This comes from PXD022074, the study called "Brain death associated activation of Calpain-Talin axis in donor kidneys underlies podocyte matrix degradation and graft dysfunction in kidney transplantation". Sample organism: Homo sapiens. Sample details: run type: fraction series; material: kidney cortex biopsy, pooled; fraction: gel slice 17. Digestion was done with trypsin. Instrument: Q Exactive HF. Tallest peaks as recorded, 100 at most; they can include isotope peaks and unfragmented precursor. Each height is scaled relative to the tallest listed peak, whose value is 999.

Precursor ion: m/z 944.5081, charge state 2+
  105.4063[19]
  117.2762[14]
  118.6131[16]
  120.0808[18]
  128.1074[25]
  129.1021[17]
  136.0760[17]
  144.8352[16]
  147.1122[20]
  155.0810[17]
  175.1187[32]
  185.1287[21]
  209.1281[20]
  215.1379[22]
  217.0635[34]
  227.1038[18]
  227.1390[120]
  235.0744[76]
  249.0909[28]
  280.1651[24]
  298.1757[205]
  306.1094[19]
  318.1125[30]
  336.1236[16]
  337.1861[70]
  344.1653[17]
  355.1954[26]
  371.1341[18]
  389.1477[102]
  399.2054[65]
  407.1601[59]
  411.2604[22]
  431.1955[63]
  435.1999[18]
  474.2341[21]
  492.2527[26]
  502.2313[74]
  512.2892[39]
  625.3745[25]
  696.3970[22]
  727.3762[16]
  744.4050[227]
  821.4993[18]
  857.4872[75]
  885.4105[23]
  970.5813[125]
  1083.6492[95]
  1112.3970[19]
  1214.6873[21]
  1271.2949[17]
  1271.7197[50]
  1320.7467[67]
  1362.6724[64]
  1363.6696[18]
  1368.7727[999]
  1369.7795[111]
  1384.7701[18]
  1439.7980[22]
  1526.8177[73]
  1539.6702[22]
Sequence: ITM[Oxidation]SAPGMILLPVIMER
Estimated confidence: very strong
Close rivals: none in contention
Error: -0.8 ppm
Cleavages seen: 12 of 16
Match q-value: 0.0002
Taxon: Homo sapiens
Residues the ladder does not order: I1-T2, P12-I14, M15-E16
Marked peaks:
* 155.0810 = internal PG
* 175.1187 = y1
* 215.1379 = b2
* 217.0635 = internal M[Oxidation]S-18
* 235.0744 = internal M[Oxidation]S
* 249.0909 = internal TM[Oxidation]
* 298.1757 = b3-64
* 306.1094 = internal M[Oxidation]SA
* 318.1125 = internal TM[Oxidation]S-18
* 336.1236 = internal TM[Oxidation]S
* 344.1653 = b3-18
* 399.2054 = internal PGMI
* 407.1601 = internal TM[Oxidation]SA
* 431.1955 = b4-18
* 435.1999 = y3
* 502.2313 = b5-18
* 512.2892 = internal PGMIL
* 625.3745 = internal PGMILL
* 727.3762 = y6-17
* 744.4050 = y6
* 857.4872 = y7
* 970.5813 = y8
* 1083.6492 = y9
* 1214.6873 = y10
* 1271.7197 = y11
* 1368.7727 = y12
* 1369.7795 = y12 isotope
* 1439.7980 = y13
* 1526.8177 = y14